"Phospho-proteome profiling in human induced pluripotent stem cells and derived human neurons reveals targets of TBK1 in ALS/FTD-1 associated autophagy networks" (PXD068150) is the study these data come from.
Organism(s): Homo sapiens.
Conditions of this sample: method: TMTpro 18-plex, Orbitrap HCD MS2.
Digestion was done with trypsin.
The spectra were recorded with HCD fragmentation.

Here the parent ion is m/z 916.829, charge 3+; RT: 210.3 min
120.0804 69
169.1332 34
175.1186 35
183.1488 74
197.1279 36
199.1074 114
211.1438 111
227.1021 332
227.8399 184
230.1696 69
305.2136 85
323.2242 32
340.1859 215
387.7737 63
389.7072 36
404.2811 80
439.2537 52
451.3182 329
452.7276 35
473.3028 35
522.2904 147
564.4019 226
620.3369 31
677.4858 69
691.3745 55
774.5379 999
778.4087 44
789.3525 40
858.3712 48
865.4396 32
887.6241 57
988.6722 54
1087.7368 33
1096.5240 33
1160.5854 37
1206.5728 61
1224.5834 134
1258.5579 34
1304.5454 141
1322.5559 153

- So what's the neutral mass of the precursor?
  That works out to 2747.465 Da: (m/z − 1.00728) × 3.

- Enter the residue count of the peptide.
  It has 20 residues.

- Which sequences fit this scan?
  [+304.2071]-VS[+79.9663]M[+15.9949]ASSGSSQPELVTIPLIK[+304.2071]
Conf.: 99%

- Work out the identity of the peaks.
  [(183.15, "internal IP-CO"), (199.11, "internal PE-CO"), (211.14, "internal IP"), (227.10, "internal PE"), (305.21, "intact tag"), (340.19, "internal PEL"), (387.77, "y4++"), (404.28, "b1"), (439.25, "internal PELV"), (451.32, "y1"), (473.30, "b2-H3PO4"), (564.40, "y2"), (620.34, "b3-H3PO4"), (677.49, "y3"), (691.37, "b4-H3PO4"), (774.54, "y4"), (778.41, "b5-H3PO4"), (789.35, "b4"), (858.37, "b5-H2O"), (865.44, "b6-H3PO4"), (887.62, "y5"), (988.67, "y6"), (1087.74, "y7"), (1096.52, "b9-H3PO4"), (1224.58, "b10-H3PO4"), (1258.56, "b10-CH4SO"), (1304.55, "b10-H2O"), (1322.56, "b10")]

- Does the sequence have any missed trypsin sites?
  Zero.

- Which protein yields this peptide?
  Membrane-associated guanylate kinase, WW and PDZ domain-containing protein 3 (MAGI3, Q5TCQ9), residues 564 to 583.